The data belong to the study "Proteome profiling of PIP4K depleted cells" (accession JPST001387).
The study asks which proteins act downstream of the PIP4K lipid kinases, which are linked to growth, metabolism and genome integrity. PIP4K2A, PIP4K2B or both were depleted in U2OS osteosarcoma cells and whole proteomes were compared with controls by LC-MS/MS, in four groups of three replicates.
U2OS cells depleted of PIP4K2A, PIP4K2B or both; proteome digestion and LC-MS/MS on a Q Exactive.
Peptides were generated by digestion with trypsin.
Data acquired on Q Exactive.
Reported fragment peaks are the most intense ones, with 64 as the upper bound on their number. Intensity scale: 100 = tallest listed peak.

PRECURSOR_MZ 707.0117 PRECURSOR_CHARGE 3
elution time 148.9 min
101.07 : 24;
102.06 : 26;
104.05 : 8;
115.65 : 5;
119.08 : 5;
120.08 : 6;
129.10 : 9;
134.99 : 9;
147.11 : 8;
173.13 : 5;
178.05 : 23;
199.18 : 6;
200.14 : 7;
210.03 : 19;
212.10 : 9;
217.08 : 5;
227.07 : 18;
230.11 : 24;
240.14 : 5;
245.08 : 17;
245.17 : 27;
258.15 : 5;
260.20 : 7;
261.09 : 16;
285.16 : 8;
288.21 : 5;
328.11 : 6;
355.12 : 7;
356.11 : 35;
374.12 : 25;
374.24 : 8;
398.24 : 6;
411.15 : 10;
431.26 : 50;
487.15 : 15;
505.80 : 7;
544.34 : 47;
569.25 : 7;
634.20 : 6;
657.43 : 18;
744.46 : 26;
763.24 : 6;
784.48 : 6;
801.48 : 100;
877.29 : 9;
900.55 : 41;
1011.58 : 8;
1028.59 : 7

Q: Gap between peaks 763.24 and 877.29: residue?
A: Gap of 114.05 observed, consistent with residue mass 114.04 for asparagine (N).

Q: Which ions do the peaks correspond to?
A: 147.11 -> y1; 260.20 -> y2; 374.24 -> y3; 431.26 -> y4; 544.34 -> y5; 657.43 -> y6; 744.46 -> y7; 801.48 -> y8; 900.55 -> y9; 245.08 -> b2; 374.12 -> b3; 634.20 -> b5; 763.24 -> b6; 877.29 -> b7; 129.10 -> y1-18; 1011.58 -> y10-17; 505.80 -> y10-18(2+); 227.07 -> b2-18; 356.11 -> b3-18; 487.15 -> b4-18; 102.06 -> a1; 217.08 -> a2; 212.10 -> int TQ-18; 230.11 -> int TQ; 240.14 -> int GSI-18; 258.15 -> int GSI; 261.09 -> int EM; 285.16 -> int QVG; 398.24 -> int ILGN; 101.07 -> imm Q; 104.05 -> imm M

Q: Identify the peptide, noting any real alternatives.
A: EDEMEENLTQVGSILGNLK (99%)

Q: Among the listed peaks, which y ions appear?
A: y1, y2, y3, y4, y5, y6, y7, y8 and y9.

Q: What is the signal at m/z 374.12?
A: mz=374.12; ion=b3; description=the first 3 residues (EDE), charge 1+

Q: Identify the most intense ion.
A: The identity of the m/z 801.48 peak is y8: the last 8 residues (GSILGNLK), charge 1+.

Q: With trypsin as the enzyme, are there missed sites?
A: None present.